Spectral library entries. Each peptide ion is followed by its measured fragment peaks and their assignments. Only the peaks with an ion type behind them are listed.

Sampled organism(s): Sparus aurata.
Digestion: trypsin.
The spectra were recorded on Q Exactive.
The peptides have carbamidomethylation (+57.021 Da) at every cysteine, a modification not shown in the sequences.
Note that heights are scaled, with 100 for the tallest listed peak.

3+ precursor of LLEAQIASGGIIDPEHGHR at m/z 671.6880
175.118 : 18 <y1>;
199.180 : 61 <a2>;
200.102 : 16 <AQ internal>;
215.138 : 8 <LE-CO internal>;
227.174 : 33 <b2>;
243.133 : 10 <LE internal>;
311.134 : 14 <EAQ-H2O internal>;
313.186 : 7 <AQI internal>;
329.144 : 15 <EAQ internal>;
356.216 : 12 <b3>;
366.679 : 14 <y6 2+>;
369.197 : 10 <y3>;
442.228 : 9 <LEAQ internal>;
506.257 : 16 <y4>;
637.813 : 14 <y12 2+>;
673.330 : 20 <y13 2+>;
729.873 : 10 <y14 2+>;
732.350 : 100 <y6>;
785.392 : 7 <y15-NH3 2+>;
847.377 : 26 <y7>;
893.942 : 7 <y17 2+>;
894.444 : 9 <y17 2+ iso1>;
960.461 : 26 <y8>;
1187.587 : 10 <y11>;
1274.620 : 14 <y12>;
1345.657 : 12 <y13>
Estimated confidence: confident

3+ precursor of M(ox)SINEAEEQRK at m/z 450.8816
101.072 : 22 <imm. Q>;
102.056 : 93 <imm. E>;
129.103 : 47 <y1-H2O>;
147.113 : 31 <y1>;
171.077 : 24 <b2-CH4SO>;
336.179 : 22 <y5-H2O 2+>;
431.274 : 33 <y3>;
502.245 : 100 <y8 2+>;
560.317 : 48 <y4>;
671.347 : 23 <y5-H2O>;
689.360 : 77 <y5>;
760.397 : 49 <y6>
Estimated confidence: confident